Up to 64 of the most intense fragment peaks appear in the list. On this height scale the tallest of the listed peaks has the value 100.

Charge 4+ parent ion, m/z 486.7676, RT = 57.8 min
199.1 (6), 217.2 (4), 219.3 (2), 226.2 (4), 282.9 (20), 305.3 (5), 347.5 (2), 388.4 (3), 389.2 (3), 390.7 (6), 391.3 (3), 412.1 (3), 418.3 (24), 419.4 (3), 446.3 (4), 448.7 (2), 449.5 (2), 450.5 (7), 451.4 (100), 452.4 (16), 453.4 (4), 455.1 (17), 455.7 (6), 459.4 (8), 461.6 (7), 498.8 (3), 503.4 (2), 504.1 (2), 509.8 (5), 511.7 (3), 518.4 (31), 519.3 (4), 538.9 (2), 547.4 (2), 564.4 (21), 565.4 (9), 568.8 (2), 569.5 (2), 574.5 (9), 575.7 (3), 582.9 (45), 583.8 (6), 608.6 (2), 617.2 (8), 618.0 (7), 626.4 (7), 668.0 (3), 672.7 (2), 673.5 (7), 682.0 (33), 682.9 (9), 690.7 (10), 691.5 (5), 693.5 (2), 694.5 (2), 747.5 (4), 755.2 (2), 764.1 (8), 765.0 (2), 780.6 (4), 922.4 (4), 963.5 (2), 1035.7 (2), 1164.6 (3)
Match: (+304.21)-IM(+15.99)ENNLESELK(+304.21)
Confidence: very strong
Mods: an iTRAQ 8-plex tag on the N-terminus, oxidation on M2 and an iTRAQ 8-plex tag on K11
Elemental formula: C69[13C]14H142N20[15N]2O28S
Mass error: -4.2 ppm
Intensity explained: 66%
Bonds covered: 9 of 10
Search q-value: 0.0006
Neutral mass: 1943.041 Da
Residues whose order the peaks leave open: M2-E3
Assigned peaks: 226.2 (y_1++), 282.9 (y_2++), 418.3 (b_1), 419.4 (b_1 13C), 451.4 (y_1), 452.4 (y_1 13C), 455.1 (y_5++), 518.4 (b_6++), 564.4 (y_2), 568.8 (y_7++), 582.9 (b_7++), 682.0 (b_9-H2O++), 690.7 (y_9++ or b_9++), 693.5 (y_3), 694.5 (b_3), 747.5 (b_10++), 764.1 (y_10++), 780.6 (y_4), 922.4 (b_5), 1035.7 (b_6), 1164.6 (b_7)

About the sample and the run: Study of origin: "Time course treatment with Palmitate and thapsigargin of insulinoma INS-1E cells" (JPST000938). Organism of origin: Rattus rattus. Sample conditions: material: INS-1E insulinoma cells; strain: INS-1E. Protease: trypsin. Instrument = LTQ Orbitrap Velos; fragmentation = CID. Low-resolution MS/MS; allow 0.5 m/z on fragment masses.